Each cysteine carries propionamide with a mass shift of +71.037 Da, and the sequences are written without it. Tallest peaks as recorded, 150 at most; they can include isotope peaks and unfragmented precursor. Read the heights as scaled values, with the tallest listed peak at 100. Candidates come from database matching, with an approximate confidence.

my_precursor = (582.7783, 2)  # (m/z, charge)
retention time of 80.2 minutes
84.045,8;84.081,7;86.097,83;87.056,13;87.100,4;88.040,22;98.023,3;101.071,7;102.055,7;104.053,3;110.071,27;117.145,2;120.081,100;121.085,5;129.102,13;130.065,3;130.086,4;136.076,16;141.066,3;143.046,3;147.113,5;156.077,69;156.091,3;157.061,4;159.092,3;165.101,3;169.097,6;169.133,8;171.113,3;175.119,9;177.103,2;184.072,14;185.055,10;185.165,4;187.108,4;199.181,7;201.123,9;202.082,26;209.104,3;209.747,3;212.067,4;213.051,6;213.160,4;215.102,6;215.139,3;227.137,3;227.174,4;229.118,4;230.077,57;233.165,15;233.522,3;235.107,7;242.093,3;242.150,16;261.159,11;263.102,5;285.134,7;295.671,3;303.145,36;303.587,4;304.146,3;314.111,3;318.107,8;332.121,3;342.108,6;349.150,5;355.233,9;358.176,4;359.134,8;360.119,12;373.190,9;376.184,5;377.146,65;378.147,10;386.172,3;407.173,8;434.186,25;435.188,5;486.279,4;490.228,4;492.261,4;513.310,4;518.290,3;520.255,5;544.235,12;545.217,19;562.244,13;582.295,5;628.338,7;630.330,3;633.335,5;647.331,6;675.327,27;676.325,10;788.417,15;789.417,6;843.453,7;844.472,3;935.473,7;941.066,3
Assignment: NDFLIQMFH 99%
Backbone bonds with an ion: 7 of 8
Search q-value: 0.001
From protein: Aspartoacylase (ASPA, P46446)
Precursor neutral mass: 1163.542 Da
Stretches of unproven order: N1-D2
Fragment assignments: 84.045 [imm(Q-NH3)]; 86.097 [imm(L/I)]; 87.056 [a1]; 87.100 [imm(L/I) M+1]; 88.040 [imm(D)]; 101.071 [imm(Q)]; 104.053 [imm(M)]; 110.071 [imm(H)]; 120.081 [imm(F)]; 121.085 [imm(F) M+1]; 156.077 [y1]; 199.181 [int(LI-CO)]; 202.082 [a2]; 212.067 [b2-H2O]; 213.051 [b2-NH3]; 227.174 [int(LI)]; 230.077 [b2]; 233.165 [int(FL-CO)]; 235.107 [int(DF-CO)]; 242.150 [int(IQ)]; 261.159 [int(FL)]; 263.102 [int(DF)]; 285.134 [y2-H2O]; 303.145 [y2]; 304.146 [y2 M+1]; 349.150 [a3]; 355.233 [int(LIQ)]; 359.134 [b3-H2O]; 360.119 [b3-NH3]; 373.190 [int(IQM)]; 376.184 [int(DFL)]; 377.146 [b3]; 378.147 [b3 M+1]; 407.173 [int(QMF)]; 434.186 [y3]; 435.188 [y3 M+1]; 490.228 [b4]; 520.255 [int(IQMF)]; 544.235 [y4-H2O]; 545.217 [y4-NH3]; 562.244 [y4]; 675.327 [y5]; 676.325 [y5 M+1]; 788.417 [y6]; 789.417 [y6 M+1]; 935.473 [y7]

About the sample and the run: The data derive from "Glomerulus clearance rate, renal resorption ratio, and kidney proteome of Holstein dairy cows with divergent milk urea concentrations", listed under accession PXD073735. Sample species: Bos taurus. Recorded for this sample: strain: German Holstein; material: kidney cortex and medulla; medium: total mixed ration, 15% crude protein. The digest was prepared with trypsin. The instrument used was Q Exactive HF.